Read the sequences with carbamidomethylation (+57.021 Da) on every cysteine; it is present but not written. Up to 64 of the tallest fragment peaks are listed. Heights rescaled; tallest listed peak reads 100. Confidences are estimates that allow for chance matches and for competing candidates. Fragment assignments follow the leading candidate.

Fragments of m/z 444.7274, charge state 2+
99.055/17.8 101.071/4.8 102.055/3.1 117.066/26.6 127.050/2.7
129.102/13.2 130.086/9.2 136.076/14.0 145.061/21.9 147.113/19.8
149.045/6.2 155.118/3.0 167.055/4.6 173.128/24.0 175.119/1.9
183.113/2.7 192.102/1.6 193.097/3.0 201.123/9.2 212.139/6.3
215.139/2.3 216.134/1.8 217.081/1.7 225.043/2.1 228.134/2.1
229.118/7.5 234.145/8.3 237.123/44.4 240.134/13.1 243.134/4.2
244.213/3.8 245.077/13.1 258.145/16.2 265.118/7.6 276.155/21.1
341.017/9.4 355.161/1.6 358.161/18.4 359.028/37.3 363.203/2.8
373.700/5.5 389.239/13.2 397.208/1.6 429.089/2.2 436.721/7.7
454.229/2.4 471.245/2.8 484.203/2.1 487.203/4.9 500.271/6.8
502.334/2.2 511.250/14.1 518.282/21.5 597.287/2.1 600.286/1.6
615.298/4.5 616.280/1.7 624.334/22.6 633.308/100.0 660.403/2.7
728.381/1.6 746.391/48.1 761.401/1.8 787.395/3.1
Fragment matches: 147.113 y1 +K, 234.145 y2 +S, 397.208 y3 +Y, 454.229 y4 +G, 511.250 y5 +G, 624.334 y6 +L, 787.395 y7 +Y, 265.118 b2 +TY, 129.102 y1-H2O, 130.086 y1-NH3, 216.134 y2-H2O, 237.123 a2, 228.134 int(LGG), 136.076 imm. Y
Top hit: TYLGGYSK (99%)
Modified residues: none
Chemical formula: C41H61N9O13
Mass error: +1.5 ppm
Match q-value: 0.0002
Protein's organism: Entamoeba histolytica
Residues the ladder does not order: none
Likely interfering peptide: GSLDEIEK (2+), giving 145.061 b2, 258.145 b3, 276.155 y2, 389.239 y3, 518.282 y4, 615.298 b6, 633.308 y5, 746.391 y6

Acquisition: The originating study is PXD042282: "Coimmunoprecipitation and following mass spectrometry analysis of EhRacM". The sample is from Entamoeba histolytica HM-1:IMSS. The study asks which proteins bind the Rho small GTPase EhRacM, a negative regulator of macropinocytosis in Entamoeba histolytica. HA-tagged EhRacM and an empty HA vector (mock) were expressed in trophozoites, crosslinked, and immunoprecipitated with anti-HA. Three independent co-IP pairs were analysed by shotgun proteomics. Sample conditions: strain: HM-1:IMSS; material: trophozoites; genotype: empty vector (pEhEx-HA mock); treatment: DSP crosslinking; medium: BIS medium; extract: anti-HA co-immunoprecipitation eluate. The proteins had been digested by trypsin. The mass spectrometer was Orbitrap Fusion Lumos.